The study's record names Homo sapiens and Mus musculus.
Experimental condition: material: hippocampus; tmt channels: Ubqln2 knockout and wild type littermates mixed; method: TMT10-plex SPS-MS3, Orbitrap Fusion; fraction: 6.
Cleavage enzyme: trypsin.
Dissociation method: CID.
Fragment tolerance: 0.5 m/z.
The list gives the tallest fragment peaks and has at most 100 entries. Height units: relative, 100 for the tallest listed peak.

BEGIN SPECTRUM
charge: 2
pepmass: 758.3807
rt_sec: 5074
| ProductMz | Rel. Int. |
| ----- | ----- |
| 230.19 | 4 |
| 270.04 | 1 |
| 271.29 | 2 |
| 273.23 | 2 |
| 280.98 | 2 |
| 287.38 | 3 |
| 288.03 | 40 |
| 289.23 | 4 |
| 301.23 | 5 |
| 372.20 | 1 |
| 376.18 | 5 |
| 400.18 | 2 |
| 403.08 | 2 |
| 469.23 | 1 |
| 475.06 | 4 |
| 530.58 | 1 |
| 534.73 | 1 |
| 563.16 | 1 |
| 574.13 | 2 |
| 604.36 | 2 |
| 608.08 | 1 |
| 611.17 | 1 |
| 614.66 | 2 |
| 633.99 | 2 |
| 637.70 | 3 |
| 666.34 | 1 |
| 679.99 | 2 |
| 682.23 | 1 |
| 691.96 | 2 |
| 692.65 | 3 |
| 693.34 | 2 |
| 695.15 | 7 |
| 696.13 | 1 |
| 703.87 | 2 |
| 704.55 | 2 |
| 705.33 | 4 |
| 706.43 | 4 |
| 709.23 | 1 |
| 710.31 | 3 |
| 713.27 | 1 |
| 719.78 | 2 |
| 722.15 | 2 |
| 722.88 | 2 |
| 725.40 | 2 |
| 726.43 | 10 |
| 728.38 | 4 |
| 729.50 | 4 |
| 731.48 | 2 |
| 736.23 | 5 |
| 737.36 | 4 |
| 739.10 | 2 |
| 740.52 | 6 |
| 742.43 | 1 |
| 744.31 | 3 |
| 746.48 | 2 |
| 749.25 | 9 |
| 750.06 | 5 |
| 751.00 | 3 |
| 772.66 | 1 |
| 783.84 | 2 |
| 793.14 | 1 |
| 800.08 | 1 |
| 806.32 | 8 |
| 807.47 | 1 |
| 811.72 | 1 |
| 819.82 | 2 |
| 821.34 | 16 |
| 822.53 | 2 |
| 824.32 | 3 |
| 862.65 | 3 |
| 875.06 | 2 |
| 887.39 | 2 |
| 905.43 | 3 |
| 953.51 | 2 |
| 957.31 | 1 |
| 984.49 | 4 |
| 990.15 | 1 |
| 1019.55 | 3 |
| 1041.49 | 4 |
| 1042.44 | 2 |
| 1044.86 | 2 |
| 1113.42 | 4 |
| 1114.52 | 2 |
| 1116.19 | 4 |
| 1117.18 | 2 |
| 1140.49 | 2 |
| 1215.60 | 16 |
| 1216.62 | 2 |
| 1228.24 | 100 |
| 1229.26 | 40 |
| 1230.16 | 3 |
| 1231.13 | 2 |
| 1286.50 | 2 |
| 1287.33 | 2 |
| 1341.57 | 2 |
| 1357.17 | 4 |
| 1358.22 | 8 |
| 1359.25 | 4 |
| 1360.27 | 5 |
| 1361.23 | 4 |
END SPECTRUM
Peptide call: [TMT6plex]-GIYEEYEDIR
Match confidence: confident
Modified residues: a TMT 6/10/11-plex tag on the N-terminus
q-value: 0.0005
Measured neutral mass: 1514.747 Da
Interpreted peaks:
- 288.03: y2
- 400.18: b2
- 695.15: y5
- 696.13: y5 isotope
- 749.25: parent-H2O 2+
- 806.32: y6-H2O
- 807.47: y6-H2O isotope
- 821.34: b5
- 822.53: b5 isotope
- 824.32: y6
- 984.49: b6
- 1113.42: b7
- 1114.52: b7 isotope
- 1116.19: y8
- 1117.18: y8 isotope
- 1228.24: b8
- 1341.57: b9